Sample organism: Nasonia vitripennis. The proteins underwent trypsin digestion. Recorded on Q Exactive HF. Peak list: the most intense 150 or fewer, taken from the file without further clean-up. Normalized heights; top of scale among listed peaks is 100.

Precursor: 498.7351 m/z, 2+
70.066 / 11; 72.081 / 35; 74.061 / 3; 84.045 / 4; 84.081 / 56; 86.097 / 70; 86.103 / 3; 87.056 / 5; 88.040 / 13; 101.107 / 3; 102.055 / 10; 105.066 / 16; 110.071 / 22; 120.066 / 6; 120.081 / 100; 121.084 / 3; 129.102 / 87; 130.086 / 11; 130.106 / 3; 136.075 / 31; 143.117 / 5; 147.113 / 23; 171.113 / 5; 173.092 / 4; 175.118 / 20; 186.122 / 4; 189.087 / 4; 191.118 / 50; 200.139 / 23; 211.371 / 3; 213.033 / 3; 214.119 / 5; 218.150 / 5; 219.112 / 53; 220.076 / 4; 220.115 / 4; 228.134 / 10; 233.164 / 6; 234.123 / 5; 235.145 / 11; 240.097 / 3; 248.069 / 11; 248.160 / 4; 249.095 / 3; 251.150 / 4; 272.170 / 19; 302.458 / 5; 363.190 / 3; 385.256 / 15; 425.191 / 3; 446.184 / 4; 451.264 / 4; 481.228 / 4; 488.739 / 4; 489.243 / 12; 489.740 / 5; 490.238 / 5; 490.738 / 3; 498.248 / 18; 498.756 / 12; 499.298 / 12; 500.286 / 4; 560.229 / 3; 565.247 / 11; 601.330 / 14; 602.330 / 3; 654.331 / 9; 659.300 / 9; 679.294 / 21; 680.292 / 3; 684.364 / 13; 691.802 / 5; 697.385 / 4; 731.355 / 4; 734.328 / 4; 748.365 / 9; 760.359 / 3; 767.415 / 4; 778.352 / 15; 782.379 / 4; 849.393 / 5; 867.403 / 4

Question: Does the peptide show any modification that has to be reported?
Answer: Negative.

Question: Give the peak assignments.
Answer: 120.066 is y1+; 363.190 is y3+; 565.247 is y5+; 679.294 is y6+; 778.352 is y7+; 849.393 is y8+; 219.112 is b2+; 102.055 is y1-H2O+; 760.359 is y7-H2O+; 191.118 is a2+; 72.081 is imm(V); 74.061 is imm(T); 84.081 is imm(K-NH3); 87.056 is imm(N); 88.040 is imm(D); 101.107 is imm(K); 120.081 is imm(F); 121.084 is imm(F) isotope; 220.115 is b2+ isotope; 680.292 is y6+ isotope

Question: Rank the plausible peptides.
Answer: FAVNSDKDT
Certainty: very strong, 99%